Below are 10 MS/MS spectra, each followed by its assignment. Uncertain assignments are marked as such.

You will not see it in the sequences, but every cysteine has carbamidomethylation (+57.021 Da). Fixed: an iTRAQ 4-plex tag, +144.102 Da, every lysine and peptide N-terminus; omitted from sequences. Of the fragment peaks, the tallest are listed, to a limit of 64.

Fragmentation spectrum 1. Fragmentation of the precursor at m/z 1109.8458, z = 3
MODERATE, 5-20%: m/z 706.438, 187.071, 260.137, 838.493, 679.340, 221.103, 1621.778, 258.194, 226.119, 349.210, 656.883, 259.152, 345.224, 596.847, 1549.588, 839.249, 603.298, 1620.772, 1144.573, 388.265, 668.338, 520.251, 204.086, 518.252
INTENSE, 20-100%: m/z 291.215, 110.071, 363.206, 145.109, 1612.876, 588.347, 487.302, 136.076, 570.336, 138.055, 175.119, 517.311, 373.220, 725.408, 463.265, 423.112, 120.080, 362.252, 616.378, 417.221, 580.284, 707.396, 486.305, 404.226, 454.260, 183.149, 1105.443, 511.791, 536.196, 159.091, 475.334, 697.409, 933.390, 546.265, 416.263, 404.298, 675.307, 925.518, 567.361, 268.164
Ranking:
- ISAATHISPLGFYQFGEEEGDEEEEGGAGR isolated at M+1 (firm, 98%)
Chemical formula: C141[13C]3H212N37[15N]O53
Monoisotopic mass: 3325.5133 Da
Matched intensity: 55%
Protein match: Radial spoke head protein 6 homolog A (Rsph6a, Q8CDR2)
Protein's organism: Mus musculus
Assigned peaks:
immonium H: 110.071
b6++: 363.206
intact tag: 145.109
b14-H2O+: 1612.876
b5+: 588.347
b4+: 487.302
immonium Y: 136.076
b5-H2O+: 570.336
y1+: 175.119
b6+: 725.408
b8++: 463.265
immonium F: 120.080
y5+: 417.221
b6-H2O+: 707.396
b8-H2O++: 454.260
y11+: 1105.443
b9++: 511.791
a6+: 697.409
y9+: 933.390
y6+: 546.265
b3+: 416.263
y7+: 675.307
b8+: 925.518
internal-PLG: 268.164
internal-GE: 187.071
b7+: 838.493
b1+: 258.194
b2+: 345.224
b11++: 596.847
y15+: 1549.588
a3+: 388.265

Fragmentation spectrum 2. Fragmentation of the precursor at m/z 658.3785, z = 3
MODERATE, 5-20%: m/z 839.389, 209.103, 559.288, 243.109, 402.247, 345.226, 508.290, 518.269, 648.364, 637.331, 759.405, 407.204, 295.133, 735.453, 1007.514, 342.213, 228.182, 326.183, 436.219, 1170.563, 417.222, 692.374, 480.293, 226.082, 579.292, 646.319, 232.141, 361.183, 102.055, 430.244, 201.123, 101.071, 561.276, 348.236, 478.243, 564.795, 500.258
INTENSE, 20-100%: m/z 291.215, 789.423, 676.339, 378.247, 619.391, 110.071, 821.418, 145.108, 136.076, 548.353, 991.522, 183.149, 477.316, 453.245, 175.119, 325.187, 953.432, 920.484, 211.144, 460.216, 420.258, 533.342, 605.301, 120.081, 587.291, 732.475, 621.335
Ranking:
- ASNTSALPINQIAAVSK (firm, 99%)
Chemical formula: C80[13C]6H149N23[15N]2O27
Monoisotopic mass: 1972.1197 Da
Matched intensity: 45%
Protein match: Trifunctional enzyme subunit alpha, mitochondrial (Hadha, Q8BMS1)
Protein's organism: Mus musculus
Assigned peaks:
y1+: 291.215
b7+: 789.423
b6+: 676.339
y2+: 378.247
y5+: 619.391
intact tag: 145.108
y4+: 548.353
y3+: 477.316
internal-PINQ: 453.245
internal-PIN: 325.187
b5+: 605.301
b5-H2O+: 587.291
y6+: 732.475
b4+: 518.269
b3+: 417.222
immonium Q: 101.071
b4-H2O+: 500.258

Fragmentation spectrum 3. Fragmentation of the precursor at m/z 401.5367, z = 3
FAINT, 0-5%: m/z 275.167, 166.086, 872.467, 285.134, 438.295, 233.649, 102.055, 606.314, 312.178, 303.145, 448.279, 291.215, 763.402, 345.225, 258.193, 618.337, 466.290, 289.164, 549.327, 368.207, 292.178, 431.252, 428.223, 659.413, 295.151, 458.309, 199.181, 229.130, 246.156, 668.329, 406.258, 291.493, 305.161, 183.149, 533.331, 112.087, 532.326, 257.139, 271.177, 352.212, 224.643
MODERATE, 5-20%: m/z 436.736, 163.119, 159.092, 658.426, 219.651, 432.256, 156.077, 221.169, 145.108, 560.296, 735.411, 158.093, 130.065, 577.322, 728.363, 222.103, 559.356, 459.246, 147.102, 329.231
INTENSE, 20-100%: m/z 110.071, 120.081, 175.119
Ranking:
- FREWHHF (fair, 65%)
Assigned peaks:
immonium H: 110.071
immonium F: 120.081
immonium W: 159.092
intact tag: 145.108
b3-NH3+: 560.296
a4+: 735.411
b3+: 577.322
y1+: 166.086
y2-H2O+: 285.134
immonium E: 102.055
y2+: 303.145
b2+: 448.279
b4+: 763.402
b3++: 289.164
a3+: 549.327
b1+: 292.178
b2-NH3+: 431.252
immonium R-NH3: 112.087
b2++: 224.643

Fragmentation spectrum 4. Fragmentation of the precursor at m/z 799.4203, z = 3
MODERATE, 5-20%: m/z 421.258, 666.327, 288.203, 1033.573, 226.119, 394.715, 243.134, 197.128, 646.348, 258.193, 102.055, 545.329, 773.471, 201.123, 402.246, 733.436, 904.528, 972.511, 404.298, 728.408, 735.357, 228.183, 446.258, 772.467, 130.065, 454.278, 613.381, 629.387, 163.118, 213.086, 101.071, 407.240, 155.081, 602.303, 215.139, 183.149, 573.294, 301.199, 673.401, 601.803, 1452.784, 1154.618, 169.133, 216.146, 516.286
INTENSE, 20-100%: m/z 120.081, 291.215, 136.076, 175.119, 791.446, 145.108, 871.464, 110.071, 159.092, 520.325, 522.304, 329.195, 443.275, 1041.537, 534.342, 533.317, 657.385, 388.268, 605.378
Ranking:
- YVLHMIEDGEIFASINQK isolated at M+1 (firm, 99%)
Chemical formula: C103[13C]6H171N25[15N]2O31S
Monoisotopic mass: 2394.2497 Da
Matched intensity: 44%
Protein match: COP9 signalosome complex subunit 3 (Cops3, O88543)
Protein's organism: Mus musculus
Assigned peaks:
immonium F: 120.081
y1+: 291.215
immonium Y: 136.076
intact tag: 145.108
immonium H: 110.071
b3+: 520.325
b4++: 329.195
y3+: 533.317
b4+: 657.385
b10++: 666.327
b5++: 394.715
immonium E: 102.055
y2-NH3+: 402.246
y5+: 733.436
a4+: 629.387
immonium Q: 101.071
b2+: 407.240
b9++ isotope: 602.303
b8++: 573.294
b9++: 601.803
y3-NH3+: 516.286

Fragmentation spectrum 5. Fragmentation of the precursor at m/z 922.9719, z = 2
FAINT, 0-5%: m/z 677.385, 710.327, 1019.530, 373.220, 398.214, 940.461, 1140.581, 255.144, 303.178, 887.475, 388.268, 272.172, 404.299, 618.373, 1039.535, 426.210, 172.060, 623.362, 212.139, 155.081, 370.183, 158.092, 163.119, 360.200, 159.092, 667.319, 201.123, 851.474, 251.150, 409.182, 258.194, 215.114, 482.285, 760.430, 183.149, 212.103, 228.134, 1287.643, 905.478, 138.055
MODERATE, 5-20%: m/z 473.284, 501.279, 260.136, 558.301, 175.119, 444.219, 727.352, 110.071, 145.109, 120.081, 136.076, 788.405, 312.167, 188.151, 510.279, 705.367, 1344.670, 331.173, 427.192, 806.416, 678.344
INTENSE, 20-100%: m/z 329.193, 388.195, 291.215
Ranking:
- DAGIGFTVNVPWN(deam)GPR (firm, 99%)
Chemical formula: C81[13C]3H125N22[15N]O24
Monoisotopic mass: 1843.9339 Da
Matched intensity: 76%
Protein match: Protein deacetylase HDAC6 (Hdac6, Q9Z2V5)
Protein's organism: Mus musculus
Assigned peaks:
y3+: 329.193
b3+: 388.195
a4+: 473.284
b4+: 501.279
b1+: 260.136
b5+: 558.301
y1+: 175.119
y4+: 444.219
y6+: 727.352
intact tag: 145.109
immonium F: 120.081
b7-H2O+: 788.405
y3-NH3+: 312.167
b6+: 705.367
y12+: 1344.670
b2+: 331.173
y4-NH3+: 427.192
b7+: 806.416
y6-NH3+: 710.327
b9+: 1019.530
y8+: 940.461
y10+: 1140.581
y2-NH3+: 255.144
a2+: 303.178
b8-H2O+: 887.475
y2+: 272.172
y9+: 1039.535
y4-H2O+: 426.210
internal-GP: 155.081
b3-H2O+: 370.183
y1-NH3+: 158.092
a3+: 360.200
immonium W: 159.092
internal-TV: 201.123
internal-GIG: 228.134
y11+: 1287.643
b8+: 905.478

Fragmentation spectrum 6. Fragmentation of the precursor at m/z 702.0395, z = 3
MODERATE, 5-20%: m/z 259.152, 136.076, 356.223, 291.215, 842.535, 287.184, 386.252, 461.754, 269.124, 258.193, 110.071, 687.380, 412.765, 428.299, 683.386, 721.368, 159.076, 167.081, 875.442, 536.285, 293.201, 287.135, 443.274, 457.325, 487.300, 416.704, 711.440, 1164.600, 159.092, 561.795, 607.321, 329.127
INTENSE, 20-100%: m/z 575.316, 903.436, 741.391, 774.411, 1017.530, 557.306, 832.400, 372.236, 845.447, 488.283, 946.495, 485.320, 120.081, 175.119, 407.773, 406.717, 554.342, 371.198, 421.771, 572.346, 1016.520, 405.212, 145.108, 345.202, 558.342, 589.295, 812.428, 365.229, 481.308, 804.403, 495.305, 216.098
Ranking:
- VKS(ph)GSLFATASEALQAR (good, 85%)
- VKSGS(ph)LFATASEALQAR (speculative, 15%)
Chemical formula: C83[13C]6H151N24[15N]2O30P
Monoisotopic mass: 2103.0969 Da
Matched intensity: 29%
Protein match: Cation channel sperm-associated protein 3 (Catsper3, Q80W99)
Protein's organism: Mus musculus
Assigned peaks (top candidate):
y7+: 774.411
y10+: 1017.530
y8+: 845.447
y9+: 946.495
immonium F: 120.081
y1+: 175.119
b6-H3PO4++: 421.771
b5-H2O++: 405.212
intact tag: 145.108
y5+: 558.342
b5-H3PO4++: 365.229
b7-H3PO4++: 495.305
b6-H3PO4+: 842.535
b6-H2O++: 461.754
y6+: 687.380
b3-H3PO4++: 293.201
y4+: 487.300
y11+: 1164.600

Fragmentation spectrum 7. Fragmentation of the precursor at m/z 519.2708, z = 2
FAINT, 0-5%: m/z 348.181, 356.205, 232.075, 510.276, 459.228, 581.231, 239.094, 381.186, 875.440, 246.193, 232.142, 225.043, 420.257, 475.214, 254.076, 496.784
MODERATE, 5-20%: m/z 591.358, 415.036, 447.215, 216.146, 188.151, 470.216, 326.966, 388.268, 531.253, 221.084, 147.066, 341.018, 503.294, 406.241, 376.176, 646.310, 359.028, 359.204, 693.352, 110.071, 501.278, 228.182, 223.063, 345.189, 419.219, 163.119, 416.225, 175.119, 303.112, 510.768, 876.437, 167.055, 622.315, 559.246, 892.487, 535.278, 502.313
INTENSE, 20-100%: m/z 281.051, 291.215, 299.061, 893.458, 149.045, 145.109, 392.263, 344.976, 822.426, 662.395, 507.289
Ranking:
- AEADSEK (firm, 99%)
Chemical formula: C37[13C]6H72N10[15N]2O17
Monoisotopic mass: 1036.5280 Da
Matched intensity: 23%
Assigned peaks:
y1+: 291.215
intact tag: 145.109
y3+: 507.289
b1+: 216.146
a1+: 188.151
b4+: 531.253
y5+: 693.352
b2+: 345.189
b3+: 416.225
y4+: 622.315
y2+: 420.257

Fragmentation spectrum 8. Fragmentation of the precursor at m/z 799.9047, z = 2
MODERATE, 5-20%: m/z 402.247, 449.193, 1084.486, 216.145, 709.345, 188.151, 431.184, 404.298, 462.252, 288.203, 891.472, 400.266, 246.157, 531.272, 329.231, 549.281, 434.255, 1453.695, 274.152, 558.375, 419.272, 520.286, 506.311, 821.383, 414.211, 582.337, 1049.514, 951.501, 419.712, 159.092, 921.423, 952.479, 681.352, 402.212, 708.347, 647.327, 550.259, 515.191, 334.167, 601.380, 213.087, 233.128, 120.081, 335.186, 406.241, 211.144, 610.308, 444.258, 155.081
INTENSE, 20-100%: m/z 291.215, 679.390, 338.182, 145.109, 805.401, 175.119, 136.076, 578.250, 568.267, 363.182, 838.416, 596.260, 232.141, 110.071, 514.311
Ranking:
- SMVSPFPGMNDK isolated at M+1 (firm, 99%)
Chemical formula: C64[13C]6H112N16[15N]2O20S2
Monoisotopic mass: 1596.7884 Da
Matched intensity: 33%
Protein match: Probable serine carboxypeptidase CPVL (Cpvl, Q9D3S9)
Protein's organism: Mus musculus
Assigned peaks:
y1+: 291.215
intact tag: 145.109
y6+: 805.401
b2+: 363.182
b1+: 232.141
y5+ isotope: 709.345
b3+: 462.252
b4-H2O+: 531.272
b4+: 549.281
a3+: 434.255
y3+: 520.286
y8+: 1049.514
y7+: 952.479
y5+: 708.347
internal-PGMND: 515.191
immonium F: 120.081
a2+: 335.186
y2+: 406.241

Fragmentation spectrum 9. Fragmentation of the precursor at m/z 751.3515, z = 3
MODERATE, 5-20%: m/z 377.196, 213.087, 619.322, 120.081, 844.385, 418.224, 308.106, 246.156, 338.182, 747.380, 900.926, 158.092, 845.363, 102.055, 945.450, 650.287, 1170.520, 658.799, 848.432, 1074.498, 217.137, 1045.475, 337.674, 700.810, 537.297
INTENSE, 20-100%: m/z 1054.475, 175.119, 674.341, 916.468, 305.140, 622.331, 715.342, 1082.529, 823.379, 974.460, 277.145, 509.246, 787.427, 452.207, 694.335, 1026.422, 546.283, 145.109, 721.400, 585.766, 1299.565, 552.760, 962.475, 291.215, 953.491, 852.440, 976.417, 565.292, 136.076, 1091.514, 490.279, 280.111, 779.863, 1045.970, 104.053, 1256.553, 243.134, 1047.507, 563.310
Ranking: unidentified

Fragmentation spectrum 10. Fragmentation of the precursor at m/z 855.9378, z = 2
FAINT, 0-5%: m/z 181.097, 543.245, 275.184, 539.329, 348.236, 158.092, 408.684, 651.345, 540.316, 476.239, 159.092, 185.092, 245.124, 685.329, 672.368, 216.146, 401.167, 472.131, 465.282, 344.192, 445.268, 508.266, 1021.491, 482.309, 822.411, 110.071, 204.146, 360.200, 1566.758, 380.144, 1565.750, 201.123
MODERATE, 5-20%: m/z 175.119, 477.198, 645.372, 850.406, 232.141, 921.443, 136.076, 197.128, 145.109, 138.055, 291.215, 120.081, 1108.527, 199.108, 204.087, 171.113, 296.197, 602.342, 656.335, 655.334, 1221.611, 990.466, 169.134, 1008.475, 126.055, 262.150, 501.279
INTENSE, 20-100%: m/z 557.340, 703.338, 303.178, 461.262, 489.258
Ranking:
- SAWLSGYEDPVVSR isolated at M+1 (firm, 99%)
Chemical formula: C74[13C]3H116N19[15N]O24
Monoisotopic mass: 1708.8542 Da
Matched intensity: 55%
Protein match: Prolyl 4-hydroxylase subunit alpha-1 (P4ha1, Q60715)
Protein's organism: Mus musculus
Assigned peaks:
y5+: 557.340
b2+: 303.178
a3+: 461.262
b3+: 489.258
y1+: 175.119
b1+: 232.141
immonium Y: 136.076
internal-PV: 197.128
intact tag: 145.109
y10+: 1108.527
internal-PVV: 296.197
b4+: 602.342
y11+: 1221.611
internal-PV-CO: 169.134
y2+: 262.150
a2+: 275.184
y5-H2O+: 539.329
y1-NH3+: 158.092
y5-NH3+: 540.316
immonium W: 159.092
y2-NH3+: 245.124
y6+: 672.368
y3-NH3+: 344.192
y9+: 1021.491
a1+: 204.146
internal-LS: 201.123

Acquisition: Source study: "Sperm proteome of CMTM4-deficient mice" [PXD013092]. Origin (species): Mus musculus. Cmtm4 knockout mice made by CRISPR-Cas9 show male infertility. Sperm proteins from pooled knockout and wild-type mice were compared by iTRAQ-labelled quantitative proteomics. Protease for the digest: trypsin. Acquired on Q Exactive.